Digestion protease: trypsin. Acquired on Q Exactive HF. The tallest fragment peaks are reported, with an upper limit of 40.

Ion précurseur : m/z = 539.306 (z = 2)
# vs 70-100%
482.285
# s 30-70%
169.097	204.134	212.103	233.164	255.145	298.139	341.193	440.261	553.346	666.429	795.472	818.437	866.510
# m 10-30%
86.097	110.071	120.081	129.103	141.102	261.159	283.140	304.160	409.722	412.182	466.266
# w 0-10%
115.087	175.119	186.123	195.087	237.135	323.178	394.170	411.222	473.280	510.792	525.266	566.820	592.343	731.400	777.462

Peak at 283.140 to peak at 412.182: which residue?
The difference is 129.042, which corresponds to glutamate (E), residue mass 129.043.

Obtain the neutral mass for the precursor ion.
Mass (neutral) 1076.597 Da, computed as (m/z − 1.00728) × 2.

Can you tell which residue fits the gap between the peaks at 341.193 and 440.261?
A residue mass of 99.068, that of valine (V), matches the observed gap of 99.068.

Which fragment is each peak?
204.134 (y2) | 341.193 (y3) | 440.261 (y4) | 553.346 (y5) | 666.429 (y6) | 795.472 (y7) | 866.510 (y8) | 482.285 (y9^2+) | 510.792 (y10^2+) | 212.103 (b3) | 283.140 (b4) | 412.182 (b5) | 525.266 (b6) | 129.103 (y1-H2O) | 186.123 (y2-H2O) | 777.462 (y7-H2O) | 473.280 (y9-H2O^2+) | 394.170 (b5-H2O) | 255.145 (a4) | 141.102 (internal PA-CO) | 169.097 (internal PA) | 195.087 (internal HG) | 237.135 (internal VH) | 298.139 (internal PAE) | 411.222 (internal PAEI) | 86.097 (imm. L/I) | 110.071 (imm. H)

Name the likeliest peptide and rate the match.
GGPAEIIVHGK (very strong, 99%)

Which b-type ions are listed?
b3, b4, b5 and b6.